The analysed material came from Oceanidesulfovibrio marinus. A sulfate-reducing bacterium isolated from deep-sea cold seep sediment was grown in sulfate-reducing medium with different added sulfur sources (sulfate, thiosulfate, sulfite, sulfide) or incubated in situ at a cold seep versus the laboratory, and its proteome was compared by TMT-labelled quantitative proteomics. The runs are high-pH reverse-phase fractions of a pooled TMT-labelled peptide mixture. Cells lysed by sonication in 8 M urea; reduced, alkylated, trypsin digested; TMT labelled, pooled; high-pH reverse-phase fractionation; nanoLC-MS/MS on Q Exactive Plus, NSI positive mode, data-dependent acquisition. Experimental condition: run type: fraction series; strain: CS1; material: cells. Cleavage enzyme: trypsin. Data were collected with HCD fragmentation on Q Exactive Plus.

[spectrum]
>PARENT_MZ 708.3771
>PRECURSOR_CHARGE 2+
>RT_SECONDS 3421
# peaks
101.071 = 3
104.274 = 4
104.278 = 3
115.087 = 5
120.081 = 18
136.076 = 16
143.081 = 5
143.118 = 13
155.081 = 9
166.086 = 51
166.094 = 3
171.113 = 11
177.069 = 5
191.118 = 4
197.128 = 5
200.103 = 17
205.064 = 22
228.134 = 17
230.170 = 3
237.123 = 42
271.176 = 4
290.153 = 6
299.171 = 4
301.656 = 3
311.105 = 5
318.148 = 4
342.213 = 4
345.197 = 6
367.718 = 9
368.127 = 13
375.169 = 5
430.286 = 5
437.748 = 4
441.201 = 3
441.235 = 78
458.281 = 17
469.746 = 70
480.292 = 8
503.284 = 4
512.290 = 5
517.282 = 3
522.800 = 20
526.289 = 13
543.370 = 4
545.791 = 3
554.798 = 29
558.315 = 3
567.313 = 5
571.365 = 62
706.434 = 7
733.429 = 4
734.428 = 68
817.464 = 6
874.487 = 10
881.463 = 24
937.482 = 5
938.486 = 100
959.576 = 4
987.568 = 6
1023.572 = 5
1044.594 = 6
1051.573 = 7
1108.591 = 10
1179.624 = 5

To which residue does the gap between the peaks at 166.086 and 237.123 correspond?
gap=71.037; residue=alanine (A); residue mass=71.037

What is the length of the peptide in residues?
It contains 11 residues.

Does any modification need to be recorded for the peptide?
Yes, the peptide carries a TMT 6/10/11-plex tag on the N-terminus and oxidation on M5.

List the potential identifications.
(tmt)-DLLYM(ox)GLGAAF
Confidence in the match: 99%

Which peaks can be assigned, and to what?
166.086 = y1 | 237.123 = y2 | 345.197 = b1 | 458.281 = b2 | 571.365 = b3 | 734.428 = b4 | 881.463 = b5 | 938.486 = b6 | 1051.573 = b7 | 1108.591 = b8 | 1179.624 = b9 | 817.464 = b5-CH4SO | 874.487 = b6-CH4SO | 987.568 = b7-CH4SO | 1044.594 = b8-CH4SO | 430.286 = a2 | 543.370 = a3 | 706.434 = a4 | 1023.572 = a7 | 115.087 = int. AA-CO | 143.081 = int. AA | 143.118 = int. GL-CO | 171.113 = int. GL | 177.069 = int. M(ox)G-CO | 200.103 = int. GAA | 205.064 = int. M(ox)G | 228.134 = int. GLG | 299.171 = int. GLGA | 311.105 = int. YM(ox) | 318.148 = int. M(ox)GL | 368.127 = int. YM(ox)G | 375.169 = int. M(ox)GLG | 120.081 = Imm-F | 136.076 = Imm-Y | 230.170 = intact tag

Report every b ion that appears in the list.
b1, b2, b3, b4, b5, b6, b7, b8 and b9.

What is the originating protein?
Polyhydroxyalkanoate synthesis regulator phasin (DQK91_20565, A0A6P1ZA79), residues 5 to 15.

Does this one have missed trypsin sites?
None were missed.